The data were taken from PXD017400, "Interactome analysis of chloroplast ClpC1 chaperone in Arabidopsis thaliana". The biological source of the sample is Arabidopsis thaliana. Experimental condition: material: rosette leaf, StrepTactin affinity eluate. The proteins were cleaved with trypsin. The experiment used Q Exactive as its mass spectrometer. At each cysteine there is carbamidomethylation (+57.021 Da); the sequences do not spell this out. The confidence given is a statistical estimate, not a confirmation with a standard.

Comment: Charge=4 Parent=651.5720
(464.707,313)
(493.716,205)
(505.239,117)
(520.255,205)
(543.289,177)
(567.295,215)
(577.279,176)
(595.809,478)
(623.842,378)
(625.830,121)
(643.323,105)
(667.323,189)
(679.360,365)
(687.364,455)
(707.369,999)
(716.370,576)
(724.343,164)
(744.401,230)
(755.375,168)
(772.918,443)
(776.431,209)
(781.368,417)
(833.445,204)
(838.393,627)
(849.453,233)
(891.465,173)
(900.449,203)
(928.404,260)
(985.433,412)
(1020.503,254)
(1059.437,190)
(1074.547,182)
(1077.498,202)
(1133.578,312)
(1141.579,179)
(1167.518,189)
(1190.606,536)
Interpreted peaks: none made
Suggested sequence: none found
Observed mass: 2602.259 Da